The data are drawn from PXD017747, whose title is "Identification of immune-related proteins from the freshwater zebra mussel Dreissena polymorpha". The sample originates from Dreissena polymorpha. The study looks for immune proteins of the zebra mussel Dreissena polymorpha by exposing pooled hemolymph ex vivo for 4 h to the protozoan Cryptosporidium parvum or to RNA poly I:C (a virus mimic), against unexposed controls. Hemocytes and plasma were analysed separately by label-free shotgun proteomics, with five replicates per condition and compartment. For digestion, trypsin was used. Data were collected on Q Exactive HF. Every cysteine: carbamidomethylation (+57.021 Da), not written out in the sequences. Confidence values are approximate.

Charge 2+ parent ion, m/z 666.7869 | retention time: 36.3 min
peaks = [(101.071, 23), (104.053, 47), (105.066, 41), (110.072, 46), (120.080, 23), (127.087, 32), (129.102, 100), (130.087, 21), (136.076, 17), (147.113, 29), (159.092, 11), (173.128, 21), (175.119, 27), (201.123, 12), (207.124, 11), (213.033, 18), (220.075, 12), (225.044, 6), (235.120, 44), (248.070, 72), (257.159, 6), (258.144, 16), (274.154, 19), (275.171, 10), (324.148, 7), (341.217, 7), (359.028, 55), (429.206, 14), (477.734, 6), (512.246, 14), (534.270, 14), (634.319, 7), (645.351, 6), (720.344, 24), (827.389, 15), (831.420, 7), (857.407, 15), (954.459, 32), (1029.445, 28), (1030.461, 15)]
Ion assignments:
- y1 +K, 147.11
- y2 +Q, 275.17
- y4 +MQ, 534.27
- y5 +W, 720.34
- y6 +H, 857.41
- y6^2, 429.21
- y7 +P, 954.46
- y7^2, 477.73
- b2 +SC, 248.07
- y1-H2O, 129.10
- y1-NH3, 130.09
- y2-H2O, 257.16
- y2-NH3, 258.14
- a2, 220.08
- imm(Q), 101.07
- imm(M), 104.05
- imm(H), 110.07
- imm(W), 159.09
Leading candidate: SCMPHWMQQK
Confidence in the match: near certain
Modifications: only the fixed ones; Chemical formula: C56H85N17O15S3; Calculated monoisotopic mass: 1331.5573 Da; Mass error: +1.4 ppm; Intensity explained: 54%; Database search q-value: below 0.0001; From protein: SAM-dependent MTase RsmB/NOP-type domain-containing protein (DPMN_169396, A0A9D4IC68); Protein's organism: Dreissena polymorpha